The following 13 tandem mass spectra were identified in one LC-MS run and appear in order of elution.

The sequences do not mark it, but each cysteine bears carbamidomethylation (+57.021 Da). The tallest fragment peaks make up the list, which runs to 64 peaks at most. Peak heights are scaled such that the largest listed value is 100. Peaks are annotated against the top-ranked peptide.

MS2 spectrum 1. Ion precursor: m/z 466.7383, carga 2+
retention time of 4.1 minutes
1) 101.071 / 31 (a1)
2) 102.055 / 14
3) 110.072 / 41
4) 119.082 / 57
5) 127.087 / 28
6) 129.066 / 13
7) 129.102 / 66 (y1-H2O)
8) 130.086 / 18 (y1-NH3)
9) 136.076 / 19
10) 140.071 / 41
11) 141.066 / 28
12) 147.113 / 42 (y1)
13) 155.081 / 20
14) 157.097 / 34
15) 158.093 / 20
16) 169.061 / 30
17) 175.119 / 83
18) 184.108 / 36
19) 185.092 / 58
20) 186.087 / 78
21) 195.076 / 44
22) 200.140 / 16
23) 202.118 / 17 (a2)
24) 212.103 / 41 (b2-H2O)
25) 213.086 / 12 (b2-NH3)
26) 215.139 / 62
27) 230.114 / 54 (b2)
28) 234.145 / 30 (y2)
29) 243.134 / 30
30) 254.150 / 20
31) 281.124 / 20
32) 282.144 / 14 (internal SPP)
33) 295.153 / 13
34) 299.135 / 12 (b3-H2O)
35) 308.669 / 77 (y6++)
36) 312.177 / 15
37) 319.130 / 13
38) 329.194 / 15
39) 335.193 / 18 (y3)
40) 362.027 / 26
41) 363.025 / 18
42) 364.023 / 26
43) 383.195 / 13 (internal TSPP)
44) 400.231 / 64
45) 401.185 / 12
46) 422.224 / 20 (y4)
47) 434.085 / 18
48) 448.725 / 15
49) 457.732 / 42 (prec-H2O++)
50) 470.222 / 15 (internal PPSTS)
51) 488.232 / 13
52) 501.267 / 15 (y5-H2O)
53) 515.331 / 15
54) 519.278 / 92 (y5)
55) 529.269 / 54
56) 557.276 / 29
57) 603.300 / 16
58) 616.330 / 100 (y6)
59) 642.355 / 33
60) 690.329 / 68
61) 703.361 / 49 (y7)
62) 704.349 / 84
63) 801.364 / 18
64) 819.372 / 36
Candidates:
1. QTSPPSTSK - 99%
Bond coverage: 7 of 8; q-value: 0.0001; Order not fixed by the main ion series: Q1-T2

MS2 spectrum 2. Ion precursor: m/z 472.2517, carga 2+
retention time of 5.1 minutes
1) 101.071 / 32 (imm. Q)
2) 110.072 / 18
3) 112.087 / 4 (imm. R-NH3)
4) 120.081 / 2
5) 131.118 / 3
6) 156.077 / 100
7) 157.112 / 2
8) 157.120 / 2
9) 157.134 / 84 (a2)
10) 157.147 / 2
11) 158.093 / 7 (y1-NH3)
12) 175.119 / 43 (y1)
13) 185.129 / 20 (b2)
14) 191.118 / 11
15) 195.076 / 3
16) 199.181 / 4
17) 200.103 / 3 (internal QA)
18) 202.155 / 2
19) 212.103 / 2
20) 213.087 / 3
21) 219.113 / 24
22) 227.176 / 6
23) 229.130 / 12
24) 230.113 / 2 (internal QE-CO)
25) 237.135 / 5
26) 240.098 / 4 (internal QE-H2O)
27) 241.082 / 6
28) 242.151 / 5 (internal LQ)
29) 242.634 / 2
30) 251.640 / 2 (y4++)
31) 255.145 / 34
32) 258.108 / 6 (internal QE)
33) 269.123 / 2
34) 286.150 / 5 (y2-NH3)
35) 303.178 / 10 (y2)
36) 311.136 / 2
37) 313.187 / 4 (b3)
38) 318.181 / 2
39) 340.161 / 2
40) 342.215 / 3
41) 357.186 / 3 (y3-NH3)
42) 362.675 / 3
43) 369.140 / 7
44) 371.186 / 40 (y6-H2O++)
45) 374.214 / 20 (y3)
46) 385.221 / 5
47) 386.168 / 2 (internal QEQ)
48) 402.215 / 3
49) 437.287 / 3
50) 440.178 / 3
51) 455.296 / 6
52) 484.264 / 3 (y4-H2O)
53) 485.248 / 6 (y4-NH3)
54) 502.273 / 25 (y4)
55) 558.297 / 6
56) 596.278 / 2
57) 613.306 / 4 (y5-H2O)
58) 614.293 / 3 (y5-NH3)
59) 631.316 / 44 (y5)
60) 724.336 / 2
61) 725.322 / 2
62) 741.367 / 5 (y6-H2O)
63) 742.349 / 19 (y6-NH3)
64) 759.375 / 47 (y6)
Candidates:
1. ALQEQAQR - 99%
Bond coverage: 6 of 7; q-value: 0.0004; Order not fixed by the main ion series: A1-L2

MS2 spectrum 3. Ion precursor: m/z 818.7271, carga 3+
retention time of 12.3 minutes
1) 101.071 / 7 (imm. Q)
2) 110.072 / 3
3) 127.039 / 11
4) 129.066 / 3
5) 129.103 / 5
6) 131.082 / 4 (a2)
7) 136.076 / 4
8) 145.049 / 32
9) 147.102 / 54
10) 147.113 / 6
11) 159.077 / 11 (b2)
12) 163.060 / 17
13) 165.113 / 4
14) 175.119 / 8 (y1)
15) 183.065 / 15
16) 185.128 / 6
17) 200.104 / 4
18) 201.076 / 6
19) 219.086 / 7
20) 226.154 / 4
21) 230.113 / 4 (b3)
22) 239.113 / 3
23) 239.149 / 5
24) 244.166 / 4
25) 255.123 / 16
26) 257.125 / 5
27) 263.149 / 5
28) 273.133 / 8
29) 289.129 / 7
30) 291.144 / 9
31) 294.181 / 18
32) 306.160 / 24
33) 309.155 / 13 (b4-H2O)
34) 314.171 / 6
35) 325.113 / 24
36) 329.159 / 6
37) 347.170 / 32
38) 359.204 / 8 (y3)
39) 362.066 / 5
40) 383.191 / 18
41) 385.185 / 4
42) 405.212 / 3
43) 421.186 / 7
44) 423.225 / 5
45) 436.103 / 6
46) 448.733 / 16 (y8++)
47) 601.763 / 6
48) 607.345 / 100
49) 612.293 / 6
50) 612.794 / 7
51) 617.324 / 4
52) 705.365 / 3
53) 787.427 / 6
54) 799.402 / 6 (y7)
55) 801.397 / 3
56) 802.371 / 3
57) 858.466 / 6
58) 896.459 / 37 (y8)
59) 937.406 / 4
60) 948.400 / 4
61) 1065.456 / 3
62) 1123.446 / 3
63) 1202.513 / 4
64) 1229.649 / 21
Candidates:
1. SAAPSTSTSAGQQQQQPPSQQPSR - 90%
Bond coverage: 6 of 23; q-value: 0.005; Order not fixed by the main ion series: S1-A2, P4-Q16, P18-Q21, P22-S23

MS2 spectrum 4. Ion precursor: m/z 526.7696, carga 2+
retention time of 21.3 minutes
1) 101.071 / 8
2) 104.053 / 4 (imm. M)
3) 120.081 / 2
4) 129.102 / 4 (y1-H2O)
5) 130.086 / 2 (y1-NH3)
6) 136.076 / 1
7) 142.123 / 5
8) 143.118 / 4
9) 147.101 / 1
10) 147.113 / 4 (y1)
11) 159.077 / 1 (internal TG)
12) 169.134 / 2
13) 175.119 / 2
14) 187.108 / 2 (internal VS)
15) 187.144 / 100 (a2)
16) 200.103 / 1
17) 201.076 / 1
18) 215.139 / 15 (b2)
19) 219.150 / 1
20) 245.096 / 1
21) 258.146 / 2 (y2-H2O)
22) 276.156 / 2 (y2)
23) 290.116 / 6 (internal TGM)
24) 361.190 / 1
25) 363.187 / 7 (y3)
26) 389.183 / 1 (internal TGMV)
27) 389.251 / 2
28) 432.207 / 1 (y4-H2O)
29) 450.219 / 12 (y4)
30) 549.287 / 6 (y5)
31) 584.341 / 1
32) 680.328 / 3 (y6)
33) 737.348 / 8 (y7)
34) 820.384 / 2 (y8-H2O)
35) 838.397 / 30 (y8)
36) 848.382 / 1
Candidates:
1. TITGMVSSEK - 99%
Bond coverage: 8 of 9; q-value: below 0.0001; Order not fixed by the main ion series: T1-I2

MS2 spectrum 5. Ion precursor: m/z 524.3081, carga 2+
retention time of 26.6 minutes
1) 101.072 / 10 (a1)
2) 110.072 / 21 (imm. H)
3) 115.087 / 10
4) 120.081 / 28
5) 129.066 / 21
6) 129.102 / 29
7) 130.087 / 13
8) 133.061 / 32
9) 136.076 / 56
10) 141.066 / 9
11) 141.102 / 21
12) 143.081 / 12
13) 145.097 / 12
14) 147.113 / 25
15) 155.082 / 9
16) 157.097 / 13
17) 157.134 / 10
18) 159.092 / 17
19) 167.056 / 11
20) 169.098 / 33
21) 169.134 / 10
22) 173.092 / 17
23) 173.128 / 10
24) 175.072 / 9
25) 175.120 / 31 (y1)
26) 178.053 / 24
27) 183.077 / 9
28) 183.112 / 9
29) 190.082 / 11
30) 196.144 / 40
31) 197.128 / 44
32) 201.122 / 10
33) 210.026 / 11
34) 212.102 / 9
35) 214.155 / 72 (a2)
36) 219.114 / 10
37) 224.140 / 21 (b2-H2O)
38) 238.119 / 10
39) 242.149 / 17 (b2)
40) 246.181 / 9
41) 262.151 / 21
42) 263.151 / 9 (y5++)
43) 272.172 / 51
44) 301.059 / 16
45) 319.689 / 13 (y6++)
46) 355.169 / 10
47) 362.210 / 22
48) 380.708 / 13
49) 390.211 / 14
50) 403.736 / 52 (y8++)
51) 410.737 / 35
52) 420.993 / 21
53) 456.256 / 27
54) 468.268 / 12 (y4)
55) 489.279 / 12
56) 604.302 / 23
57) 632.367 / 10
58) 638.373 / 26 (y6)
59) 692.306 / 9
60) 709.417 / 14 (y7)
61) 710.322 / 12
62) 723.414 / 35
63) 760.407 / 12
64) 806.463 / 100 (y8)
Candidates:
1. QLPALGHGVR - 99%
Bond coverage: 6 of 9; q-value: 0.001; Order not fixed by the main ion series: Q1-L2, H7-V9

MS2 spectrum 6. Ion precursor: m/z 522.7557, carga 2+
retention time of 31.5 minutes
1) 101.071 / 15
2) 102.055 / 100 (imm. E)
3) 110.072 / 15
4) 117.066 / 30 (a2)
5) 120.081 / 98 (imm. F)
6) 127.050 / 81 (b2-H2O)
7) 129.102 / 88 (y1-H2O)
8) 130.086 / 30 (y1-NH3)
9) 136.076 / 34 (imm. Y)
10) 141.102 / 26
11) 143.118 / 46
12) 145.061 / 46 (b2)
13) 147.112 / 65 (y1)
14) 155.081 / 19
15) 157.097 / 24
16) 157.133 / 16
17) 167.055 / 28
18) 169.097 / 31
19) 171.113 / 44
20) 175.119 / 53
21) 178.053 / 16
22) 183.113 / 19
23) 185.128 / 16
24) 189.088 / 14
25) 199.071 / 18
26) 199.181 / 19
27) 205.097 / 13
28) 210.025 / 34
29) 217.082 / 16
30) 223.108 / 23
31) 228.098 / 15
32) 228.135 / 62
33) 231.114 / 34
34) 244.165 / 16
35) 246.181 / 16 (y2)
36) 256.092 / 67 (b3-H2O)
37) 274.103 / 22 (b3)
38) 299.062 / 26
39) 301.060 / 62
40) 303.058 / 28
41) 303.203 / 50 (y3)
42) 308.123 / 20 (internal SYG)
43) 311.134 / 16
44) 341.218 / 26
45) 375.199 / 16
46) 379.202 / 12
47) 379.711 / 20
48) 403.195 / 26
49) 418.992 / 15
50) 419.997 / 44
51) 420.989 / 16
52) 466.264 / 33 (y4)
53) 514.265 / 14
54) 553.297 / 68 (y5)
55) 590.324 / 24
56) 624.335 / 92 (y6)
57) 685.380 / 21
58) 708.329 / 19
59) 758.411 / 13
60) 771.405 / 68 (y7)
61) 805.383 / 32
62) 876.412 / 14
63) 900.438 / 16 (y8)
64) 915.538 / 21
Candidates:
1. GSEFASYGVK - 99%
Bond coverage: 8 of 9; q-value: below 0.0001; Order not fixed by the main ion series: G1-S2

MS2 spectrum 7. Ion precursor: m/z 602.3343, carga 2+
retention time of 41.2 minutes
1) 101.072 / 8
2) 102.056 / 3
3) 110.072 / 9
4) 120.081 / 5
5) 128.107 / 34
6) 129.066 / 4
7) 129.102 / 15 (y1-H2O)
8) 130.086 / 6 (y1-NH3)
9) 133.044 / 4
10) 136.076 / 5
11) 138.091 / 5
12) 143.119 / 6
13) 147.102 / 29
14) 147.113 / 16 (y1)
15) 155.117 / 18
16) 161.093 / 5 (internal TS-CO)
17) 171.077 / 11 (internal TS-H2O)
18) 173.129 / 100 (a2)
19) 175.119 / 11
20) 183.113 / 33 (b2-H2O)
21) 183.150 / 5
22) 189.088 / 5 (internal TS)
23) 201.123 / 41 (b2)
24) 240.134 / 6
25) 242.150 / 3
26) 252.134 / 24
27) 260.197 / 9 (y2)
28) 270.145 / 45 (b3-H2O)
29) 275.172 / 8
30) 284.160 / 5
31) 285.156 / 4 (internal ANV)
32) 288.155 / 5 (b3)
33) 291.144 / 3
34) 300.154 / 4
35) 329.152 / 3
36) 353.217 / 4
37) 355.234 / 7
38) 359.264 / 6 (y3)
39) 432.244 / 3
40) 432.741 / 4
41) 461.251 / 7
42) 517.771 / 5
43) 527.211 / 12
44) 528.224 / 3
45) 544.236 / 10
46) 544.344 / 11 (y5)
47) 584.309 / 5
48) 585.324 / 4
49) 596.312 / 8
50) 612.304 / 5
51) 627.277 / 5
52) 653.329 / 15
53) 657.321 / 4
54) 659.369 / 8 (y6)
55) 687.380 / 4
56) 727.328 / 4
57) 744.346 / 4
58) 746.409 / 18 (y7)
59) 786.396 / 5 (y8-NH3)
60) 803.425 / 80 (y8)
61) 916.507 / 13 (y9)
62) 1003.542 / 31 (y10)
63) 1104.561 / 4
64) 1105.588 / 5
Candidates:
1. VTSIGSDANVIK - 99%
Bond coverage: 9 of 11; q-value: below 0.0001; Order not fixed by the main ion series: V1-T2, A8-N9

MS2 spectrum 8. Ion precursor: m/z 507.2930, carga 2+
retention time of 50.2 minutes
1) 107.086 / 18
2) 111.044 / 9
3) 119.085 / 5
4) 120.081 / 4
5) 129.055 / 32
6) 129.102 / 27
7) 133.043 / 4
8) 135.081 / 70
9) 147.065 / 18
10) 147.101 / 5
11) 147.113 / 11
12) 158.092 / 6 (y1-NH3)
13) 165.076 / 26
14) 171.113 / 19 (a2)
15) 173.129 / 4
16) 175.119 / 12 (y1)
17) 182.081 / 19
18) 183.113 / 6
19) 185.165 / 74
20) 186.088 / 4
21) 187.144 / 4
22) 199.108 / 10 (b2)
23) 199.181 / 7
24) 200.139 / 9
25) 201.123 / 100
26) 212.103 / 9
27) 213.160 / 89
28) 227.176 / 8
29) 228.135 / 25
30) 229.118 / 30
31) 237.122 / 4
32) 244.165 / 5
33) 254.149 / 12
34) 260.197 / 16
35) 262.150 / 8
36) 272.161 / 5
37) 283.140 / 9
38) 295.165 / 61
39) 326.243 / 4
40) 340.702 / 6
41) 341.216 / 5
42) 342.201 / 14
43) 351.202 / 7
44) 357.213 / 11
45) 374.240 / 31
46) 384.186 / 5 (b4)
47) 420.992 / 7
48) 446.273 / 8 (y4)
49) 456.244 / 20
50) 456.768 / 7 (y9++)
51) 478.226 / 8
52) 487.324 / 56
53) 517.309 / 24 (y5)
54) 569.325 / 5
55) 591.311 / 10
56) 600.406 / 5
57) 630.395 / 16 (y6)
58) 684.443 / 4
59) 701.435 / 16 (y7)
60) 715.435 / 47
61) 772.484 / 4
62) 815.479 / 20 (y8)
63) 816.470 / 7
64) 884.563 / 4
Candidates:
1. TPNALASALR - 90%
Bond coverage: 7 of 9; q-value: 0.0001; Order not fixed by the main ion series: S7-L9

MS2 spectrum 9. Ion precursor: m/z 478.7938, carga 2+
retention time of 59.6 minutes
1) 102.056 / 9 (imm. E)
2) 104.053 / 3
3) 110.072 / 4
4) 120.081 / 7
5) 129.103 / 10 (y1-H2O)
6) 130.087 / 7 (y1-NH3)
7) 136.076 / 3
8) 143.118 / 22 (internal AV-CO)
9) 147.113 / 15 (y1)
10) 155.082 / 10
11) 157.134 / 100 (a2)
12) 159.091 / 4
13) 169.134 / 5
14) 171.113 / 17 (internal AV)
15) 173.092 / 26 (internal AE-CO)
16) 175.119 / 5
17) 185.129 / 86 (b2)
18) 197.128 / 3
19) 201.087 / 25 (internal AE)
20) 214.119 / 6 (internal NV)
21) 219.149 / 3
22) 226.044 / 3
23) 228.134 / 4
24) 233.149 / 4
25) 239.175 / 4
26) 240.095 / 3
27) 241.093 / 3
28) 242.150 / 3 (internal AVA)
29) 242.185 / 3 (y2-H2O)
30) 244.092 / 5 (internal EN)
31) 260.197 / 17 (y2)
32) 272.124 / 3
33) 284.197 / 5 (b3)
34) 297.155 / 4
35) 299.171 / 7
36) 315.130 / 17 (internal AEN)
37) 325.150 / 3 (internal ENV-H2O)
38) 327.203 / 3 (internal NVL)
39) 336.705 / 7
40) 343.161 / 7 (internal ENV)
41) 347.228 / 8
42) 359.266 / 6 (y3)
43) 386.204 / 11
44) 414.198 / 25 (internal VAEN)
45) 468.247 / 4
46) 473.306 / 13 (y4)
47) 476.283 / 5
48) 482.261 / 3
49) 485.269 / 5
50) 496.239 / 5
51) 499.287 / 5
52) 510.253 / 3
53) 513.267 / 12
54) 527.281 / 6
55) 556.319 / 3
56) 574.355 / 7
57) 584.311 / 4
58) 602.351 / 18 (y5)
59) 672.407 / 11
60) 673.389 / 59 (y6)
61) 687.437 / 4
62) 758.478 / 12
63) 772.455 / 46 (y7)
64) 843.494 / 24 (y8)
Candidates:
1. LAVAENVLK - 99%
Bond coverage: 8 of 8; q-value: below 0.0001; Order not fixed by the main ion series: none

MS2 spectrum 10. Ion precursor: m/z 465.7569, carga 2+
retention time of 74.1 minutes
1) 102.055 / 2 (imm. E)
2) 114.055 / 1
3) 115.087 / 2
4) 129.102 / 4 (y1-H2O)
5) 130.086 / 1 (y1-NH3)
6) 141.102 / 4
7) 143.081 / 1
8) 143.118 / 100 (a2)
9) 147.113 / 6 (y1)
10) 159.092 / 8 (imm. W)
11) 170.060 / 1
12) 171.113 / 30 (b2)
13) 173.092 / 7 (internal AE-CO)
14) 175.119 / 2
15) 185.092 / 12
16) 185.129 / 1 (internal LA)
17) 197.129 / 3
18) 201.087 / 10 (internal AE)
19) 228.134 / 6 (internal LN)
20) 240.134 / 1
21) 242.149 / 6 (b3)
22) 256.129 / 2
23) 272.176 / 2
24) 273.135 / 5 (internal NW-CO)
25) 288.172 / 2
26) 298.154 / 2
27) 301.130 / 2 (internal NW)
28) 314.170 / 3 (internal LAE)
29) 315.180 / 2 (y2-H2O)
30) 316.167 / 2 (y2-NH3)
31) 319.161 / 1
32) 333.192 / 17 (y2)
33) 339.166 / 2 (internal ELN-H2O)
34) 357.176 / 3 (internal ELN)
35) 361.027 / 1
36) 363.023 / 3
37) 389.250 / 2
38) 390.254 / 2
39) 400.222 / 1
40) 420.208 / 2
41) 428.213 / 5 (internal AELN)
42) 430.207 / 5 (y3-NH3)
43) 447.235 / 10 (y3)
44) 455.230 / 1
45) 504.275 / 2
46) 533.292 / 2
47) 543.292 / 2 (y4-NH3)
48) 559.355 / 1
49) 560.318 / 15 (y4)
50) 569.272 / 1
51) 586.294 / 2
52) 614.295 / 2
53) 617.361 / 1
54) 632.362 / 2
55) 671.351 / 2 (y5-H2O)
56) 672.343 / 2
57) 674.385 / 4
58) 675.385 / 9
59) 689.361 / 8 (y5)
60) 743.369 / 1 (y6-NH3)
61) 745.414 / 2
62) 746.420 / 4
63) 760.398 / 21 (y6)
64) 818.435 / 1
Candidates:
1. GLAELNWK - 99%
Bond coverage: 6 of 7; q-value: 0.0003; Order not fixed by the main ion series: G1-L2

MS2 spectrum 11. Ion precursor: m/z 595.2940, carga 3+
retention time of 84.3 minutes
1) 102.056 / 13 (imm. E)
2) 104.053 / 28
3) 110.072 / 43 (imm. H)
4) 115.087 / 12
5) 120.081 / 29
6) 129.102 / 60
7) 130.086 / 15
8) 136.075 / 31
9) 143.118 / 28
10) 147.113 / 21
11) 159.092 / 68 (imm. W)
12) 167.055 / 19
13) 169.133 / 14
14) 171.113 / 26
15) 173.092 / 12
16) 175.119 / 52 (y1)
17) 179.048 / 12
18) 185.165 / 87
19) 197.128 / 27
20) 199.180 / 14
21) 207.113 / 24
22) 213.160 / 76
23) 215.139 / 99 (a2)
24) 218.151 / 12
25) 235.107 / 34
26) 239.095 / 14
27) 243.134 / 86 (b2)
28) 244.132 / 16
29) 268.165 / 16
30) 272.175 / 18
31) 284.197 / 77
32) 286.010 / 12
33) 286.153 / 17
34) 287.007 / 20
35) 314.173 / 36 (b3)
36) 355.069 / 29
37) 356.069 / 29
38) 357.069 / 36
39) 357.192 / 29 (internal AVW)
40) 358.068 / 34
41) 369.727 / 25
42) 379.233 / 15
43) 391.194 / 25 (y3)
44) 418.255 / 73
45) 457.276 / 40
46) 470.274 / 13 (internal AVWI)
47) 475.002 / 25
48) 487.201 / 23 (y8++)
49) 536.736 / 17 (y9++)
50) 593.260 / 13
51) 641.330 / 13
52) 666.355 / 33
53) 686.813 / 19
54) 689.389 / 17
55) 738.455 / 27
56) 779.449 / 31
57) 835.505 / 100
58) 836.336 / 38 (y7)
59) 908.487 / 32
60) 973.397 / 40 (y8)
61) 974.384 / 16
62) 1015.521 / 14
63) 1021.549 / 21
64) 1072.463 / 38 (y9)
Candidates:
1. LEAVWIVHNESDTDR - 99%
Bond coverage: 7 of 14; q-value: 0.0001; Order not fixed by the main ion series: L1-E2, V4-I6, N9-D12, T13-D14
Probable second peptide in the scan: LVAAPPALPAAAK, 2+, precursor 595.37. Ions: y1 147.113, b2 213.160, y2 218.151, b3 284.197, y5 457.276, y8 738.455, y9 835.505

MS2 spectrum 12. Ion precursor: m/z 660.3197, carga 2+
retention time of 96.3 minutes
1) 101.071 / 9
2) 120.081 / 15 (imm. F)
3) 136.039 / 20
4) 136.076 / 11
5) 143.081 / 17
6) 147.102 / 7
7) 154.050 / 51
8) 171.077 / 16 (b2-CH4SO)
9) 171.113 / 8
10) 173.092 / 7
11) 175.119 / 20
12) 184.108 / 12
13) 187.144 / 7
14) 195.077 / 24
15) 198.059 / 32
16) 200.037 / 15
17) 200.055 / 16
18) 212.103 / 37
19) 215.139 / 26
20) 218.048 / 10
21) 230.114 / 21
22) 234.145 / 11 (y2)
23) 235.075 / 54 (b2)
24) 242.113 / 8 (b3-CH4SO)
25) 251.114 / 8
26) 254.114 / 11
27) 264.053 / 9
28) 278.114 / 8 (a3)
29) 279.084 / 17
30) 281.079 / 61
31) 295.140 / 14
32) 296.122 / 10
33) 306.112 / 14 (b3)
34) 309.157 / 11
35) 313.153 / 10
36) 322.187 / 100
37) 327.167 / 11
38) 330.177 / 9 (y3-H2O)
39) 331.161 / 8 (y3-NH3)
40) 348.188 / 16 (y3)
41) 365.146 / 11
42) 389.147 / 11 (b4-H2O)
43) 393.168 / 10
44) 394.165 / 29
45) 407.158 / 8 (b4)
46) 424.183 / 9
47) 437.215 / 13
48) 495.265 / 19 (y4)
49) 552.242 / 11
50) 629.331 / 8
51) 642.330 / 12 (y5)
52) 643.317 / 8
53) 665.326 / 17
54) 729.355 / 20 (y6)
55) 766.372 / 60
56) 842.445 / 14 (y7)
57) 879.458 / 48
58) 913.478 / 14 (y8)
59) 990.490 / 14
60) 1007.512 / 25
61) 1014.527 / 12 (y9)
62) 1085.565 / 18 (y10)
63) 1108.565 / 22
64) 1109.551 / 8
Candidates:
1. SM[+15.9949]ATALSFFNSK - 99%
Bond coverage: 9 of 11; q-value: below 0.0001; Order not fixed by the main ion series: S1-M2, S11-K12
Probable second peptide in the scan: NPTQITLDDFR, 2+, precursor 660.34. Ions: y1 175.119, b2 212.103, b3 313.153, y2 322.187, y3 437.215, y4 552.242, y5 665.326, y6 766.372, y7 879.458, y8 1007.512, y9 1108.565

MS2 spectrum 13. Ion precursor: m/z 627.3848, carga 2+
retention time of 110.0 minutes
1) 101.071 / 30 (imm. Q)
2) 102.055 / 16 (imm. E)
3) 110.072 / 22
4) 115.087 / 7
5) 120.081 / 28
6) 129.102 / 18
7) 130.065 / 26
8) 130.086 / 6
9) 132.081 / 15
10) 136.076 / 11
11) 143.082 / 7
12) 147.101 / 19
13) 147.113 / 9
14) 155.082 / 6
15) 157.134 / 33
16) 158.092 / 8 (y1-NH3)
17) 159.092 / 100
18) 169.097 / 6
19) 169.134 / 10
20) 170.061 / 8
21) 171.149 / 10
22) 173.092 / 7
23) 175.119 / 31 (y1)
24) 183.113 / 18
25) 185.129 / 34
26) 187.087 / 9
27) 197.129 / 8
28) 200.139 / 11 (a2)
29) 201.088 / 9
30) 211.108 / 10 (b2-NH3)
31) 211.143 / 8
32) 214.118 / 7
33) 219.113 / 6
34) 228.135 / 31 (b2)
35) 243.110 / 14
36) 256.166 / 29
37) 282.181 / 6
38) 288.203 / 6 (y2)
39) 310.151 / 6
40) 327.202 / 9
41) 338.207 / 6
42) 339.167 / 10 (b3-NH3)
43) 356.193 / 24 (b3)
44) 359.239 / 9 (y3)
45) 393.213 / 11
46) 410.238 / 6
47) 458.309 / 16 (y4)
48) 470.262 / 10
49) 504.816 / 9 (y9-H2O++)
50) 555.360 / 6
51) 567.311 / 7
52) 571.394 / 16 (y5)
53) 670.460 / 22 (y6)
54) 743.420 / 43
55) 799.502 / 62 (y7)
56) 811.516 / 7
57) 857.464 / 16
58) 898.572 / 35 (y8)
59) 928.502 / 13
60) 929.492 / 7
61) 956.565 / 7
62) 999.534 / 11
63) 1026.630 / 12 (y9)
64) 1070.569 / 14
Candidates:
1. LNQVEVIVALR - 99%
Bond coverage: 9 of 10; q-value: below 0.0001; Order not fixed by the main ion series: L1-N2
Probable second peptide in the scan: ALAAANPTAWLR, 2+, precursor 627.85. Ions: b2 185.129, b3 256.166, b4 327.202, y6 743.420, y7 857.464, y8 928.502, y9 999.534, y10 1070.569

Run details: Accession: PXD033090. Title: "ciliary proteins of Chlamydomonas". Sampled organism(s): Chlamydomonas reinhardtii. Conditions of this sample: strain: 21gr (CC-1690, mt+); genotype: wild type; material: cilia. Digestion: trypsin. Spectra were recorded on Q Exactive HF using HCD fragmentation.